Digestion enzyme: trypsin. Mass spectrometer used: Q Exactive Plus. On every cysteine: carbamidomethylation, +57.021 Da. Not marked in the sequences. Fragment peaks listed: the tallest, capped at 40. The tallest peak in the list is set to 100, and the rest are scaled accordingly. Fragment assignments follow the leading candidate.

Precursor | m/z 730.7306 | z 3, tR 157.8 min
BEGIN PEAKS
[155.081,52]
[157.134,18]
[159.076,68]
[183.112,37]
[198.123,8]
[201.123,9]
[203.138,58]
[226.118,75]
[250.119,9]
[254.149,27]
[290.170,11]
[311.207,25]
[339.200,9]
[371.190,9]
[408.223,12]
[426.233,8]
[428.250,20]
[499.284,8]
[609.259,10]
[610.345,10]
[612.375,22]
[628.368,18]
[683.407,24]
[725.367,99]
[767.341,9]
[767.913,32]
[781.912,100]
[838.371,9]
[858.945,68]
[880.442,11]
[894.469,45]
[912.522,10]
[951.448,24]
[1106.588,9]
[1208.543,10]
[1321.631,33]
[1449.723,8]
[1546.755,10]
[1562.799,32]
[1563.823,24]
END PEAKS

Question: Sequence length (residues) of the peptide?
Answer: The peptide is 23 residues long.

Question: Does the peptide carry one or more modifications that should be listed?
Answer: No modifications to list.

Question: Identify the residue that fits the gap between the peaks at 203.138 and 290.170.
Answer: The gap equals 87.032 and corresponds to serine (S), which has a residue mass of 87.032.

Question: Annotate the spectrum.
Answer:
203.138,y2 +AL
290.170,y3 +S
628.368,y7
428.250,b4
499.284,b5 +A
612.375,b6 +L
683.407,b7 +A
912.522,b10 +SAA
1106.588,b12 +GH
610.345,b13 2+ +L
1449.723,b15 +DD
725.367,b15 2+
1562.799,b16 +L
781.912,b16 2+
858.945,b18 2+ +PG
894.469,b19 2+ +A
155.081,internal PG
159.076,internal AS
183.112,internal LS-H2O
201.123,internal LS
226.118,internal PGA
339.200,internal LPGA
371.190,internal IADA
426.233,internal PGALS

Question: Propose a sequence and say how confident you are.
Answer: KIADALASAAGHLDDLPGALSAL
Confidence in the match: 99%